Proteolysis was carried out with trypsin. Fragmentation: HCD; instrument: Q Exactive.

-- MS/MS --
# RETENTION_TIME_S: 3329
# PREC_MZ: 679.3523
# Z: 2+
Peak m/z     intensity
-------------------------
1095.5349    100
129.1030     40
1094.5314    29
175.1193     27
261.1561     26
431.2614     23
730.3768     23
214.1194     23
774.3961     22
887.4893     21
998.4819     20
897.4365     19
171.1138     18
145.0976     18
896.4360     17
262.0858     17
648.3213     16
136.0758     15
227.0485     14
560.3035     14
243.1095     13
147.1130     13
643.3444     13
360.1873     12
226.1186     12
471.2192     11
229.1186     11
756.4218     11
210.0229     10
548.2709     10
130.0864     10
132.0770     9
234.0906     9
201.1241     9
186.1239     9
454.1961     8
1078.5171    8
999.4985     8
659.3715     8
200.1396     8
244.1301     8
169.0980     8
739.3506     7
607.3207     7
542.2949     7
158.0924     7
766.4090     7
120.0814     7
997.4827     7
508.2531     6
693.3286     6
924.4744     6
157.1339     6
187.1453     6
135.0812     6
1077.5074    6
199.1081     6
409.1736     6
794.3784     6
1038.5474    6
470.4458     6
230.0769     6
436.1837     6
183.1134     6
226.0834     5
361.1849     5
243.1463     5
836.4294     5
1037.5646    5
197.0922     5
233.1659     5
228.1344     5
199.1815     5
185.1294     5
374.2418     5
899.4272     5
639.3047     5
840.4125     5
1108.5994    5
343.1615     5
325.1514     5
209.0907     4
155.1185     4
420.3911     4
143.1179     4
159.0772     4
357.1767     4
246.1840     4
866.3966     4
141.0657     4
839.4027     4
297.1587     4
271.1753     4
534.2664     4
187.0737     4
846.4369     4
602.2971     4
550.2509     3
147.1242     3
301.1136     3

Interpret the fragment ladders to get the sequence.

Precursor record: m/z 679.3523 | charge 2+ | neutral mass 1356.690 Da.

y ladder as read from the C-terminus, with water plus a proton (19.018) as the base:
y1 147.1130: +128.0952 = K
y2 261.1561: +114.0431 = N
y3 374.2418: +113.0857 = L/I
y4 431.2614: +57.0196 = G
y5 560.3035: +129.0421 = E
y6 659.3715: +99.0680 = V
y7 774.3961: +115.0246 = D
y8 887.4893: +113.0932 = L/I
Last y ion to MH+: 470.21 = an unread stretch

The b ions, taken from the N-terminus, build up from a proton (1.007):
b2 229.1186: +228.1113 = possibly D + L/I, or E + V, or M + P
b3 343.1615: +114.0429 = N
b4 471.2192: +128.0577 = Q

Putting the steps together: [gap 228.1113]NQLDVEGLNK. This is not a full sequence. I and L are not distinguished.

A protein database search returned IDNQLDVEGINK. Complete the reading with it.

The gap of 228.1113 is ID, calculated 228.111.
Its calculated mass is 1356.689 Da, and the precursor gives 1356.690.

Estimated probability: 0.99
Ion assignments: 129.1030 -> y1-H2O, 130.0864 -> y1-NH3, 147.1130 -> y1, 201.1241 -> a2, 229.1186 -> b2, 243.1463 -> y2-H2O, 244.1301 -> y2-NH3, 261.1561 -> y2, 325.1514 -> b3-H2O, 343.1615 -> b3, 357.1767 -> int. QLD, 374.2418 -> y3, 431.2614 -> y4, 454.1961 -> b4-NH3, 471.2192 -> b4, 542.2949 -> y5-H2O, 560.3035 -> y5, 659.3715 -> y6, 774.3961 -> y7, 887.4893 -> y8